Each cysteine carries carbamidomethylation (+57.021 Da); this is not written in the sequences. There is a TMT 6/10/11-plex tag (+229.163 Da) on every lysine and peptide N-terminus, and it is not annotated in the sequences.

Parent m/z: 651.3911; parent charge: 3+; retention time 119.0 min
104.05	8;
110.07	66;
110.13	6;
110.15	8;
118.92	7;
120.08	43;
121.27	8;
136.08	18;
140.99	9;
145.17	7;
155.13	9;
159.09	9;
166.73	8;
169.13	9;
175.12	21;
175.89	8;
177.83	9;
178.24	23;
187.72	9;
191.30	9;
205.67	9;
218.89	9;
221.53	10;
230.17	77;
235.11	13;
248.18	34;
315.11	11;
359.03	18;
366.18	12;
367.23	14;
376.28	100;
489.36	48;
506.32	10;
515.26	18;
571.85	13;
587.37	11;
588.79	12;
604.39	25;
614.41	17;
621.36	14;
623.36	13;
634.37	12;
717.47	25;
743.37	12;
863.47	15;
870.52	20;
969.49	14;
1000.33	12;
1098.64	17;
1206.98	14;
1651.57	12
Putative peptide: IIASAGAGLDHLDLK
Reliability: very high, 99%
Chemical formula: C82[13C]8H152N20[15N]2O25
Calculated mass: 1951.1508 Da
Mass error: +0.3 ppm
Backbone bonds with an ion: 8 of 14
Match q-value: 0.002
Protein match: Glyoxylate and hydroxypyruvate reductase (LOC102902085, A0ABI7VSW4)
Residues: 107-121
Protein's organism: Felis catus
Identified fragments: y1 +K 376.28; y2 +L 489.36; y3 +D 604.39; y4 +L 717.47; y10++ 634.37; b4 614.41; b8 870.52; b10 +LD 1098.64; y3-NH3 587.37; internal-LDH 366.18; imm(H) 110.07; tag ion 230.17

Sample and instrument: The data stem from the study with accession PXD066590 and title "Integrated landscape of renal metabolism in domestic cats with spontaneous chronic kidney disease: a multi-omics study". This one is from Felis catus. The sample: material: kidney medulla. Protease for the digest: trypsin. The peptides were measured on Orbitrap Fusion Lumos.